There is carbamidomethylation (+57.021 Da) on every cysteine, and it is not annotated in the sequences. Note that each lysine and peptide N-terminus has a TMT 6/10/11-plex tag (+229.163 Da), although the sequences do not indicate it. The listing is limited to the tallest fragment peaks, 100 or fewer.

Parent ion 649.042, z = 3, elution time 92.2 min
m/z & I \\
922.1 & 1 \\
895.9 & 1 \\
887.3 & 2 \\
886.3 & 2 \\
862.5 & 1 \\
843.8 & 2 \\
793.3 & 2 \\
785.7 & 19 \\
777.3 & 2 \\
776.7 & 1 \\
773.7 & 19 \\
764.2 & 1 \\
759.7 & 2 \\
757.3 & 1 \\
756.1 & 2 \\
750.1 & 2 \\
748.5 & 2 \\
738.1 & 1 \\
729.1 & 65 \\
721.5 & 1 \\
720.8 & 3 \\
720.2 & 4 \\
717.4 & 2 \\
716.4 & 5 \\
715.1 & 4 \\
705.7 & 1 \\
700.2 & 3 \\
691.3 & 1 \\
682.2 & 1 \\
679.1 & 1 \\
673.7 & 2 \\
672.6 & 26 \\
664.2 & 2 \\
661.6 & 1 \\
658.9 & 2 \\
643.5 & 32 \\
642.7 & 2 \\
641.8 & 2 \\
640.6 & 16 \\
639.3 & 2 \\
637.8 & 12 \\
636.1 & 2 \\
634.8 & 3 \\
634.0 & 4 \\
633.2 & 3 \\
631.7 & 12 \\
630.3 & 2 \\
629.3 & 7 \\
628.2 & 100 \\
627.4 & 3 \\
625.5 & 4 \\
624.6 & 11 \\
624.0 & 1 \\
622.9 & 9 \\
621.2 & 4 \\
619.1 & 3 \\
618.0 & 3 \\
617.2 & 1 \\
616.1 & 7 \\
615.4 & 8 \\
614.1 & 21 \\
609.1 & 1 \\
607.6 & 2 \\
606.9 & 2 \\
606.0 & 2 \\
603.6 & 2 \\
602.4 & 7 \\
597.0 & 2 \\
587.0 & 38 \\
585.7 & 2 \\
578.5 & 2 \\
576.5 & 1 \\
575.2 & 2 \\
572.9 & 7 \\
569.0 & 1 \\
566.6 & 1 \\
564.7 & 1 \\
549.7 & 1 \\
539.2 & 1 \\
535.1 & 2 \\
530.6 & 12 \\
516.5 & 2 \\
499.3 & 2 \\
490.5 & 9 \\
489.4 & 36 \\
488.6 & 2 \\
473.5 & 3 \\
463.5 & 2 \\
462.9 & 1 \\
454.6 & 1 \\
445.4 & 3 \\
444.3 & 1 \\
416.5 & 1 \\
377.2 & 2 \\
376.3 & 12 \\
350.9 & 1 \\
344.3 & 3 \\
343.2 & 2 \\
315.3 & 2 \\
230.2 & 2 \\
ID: YVHAMNNLGNILK (confident, 99%)
Modified residues: only the fixed ones
Elemental formula: C82[13C]8H147N21[15N]2O22S
Calculated mass: 1944.1021 Da
Bonds covered: 6 of 12
Source protein: Protein O-mannosyl-transferase TMTC4 (Tmtc4, Q8BG19)
Residues: 515-527
Taxon: Mus musculus
Observed mass: 1944.104 Da
Fragment matches: 376.3 y1, 377.2 y1 M+1, 489.4 y2, 490.5 y2 M+1, 530.6 b7²⁺, 587.0 b8²⁺, 602.4 y3, 603.6 y3 M+1, 672.6 b10²⁺, 716.4 y4, 717.4 y4 M+1, 729.1 b11²⁺, 773.7 y5, 785.7 b12²⁺

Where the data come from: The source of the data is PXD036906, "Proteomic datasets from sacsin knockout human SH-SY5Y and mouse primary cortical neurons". Sample organism: Mus musculus. Protease used: trypsin. Fragmentation method: CID. MS2 resolution: low (0.5 m/z tolerance).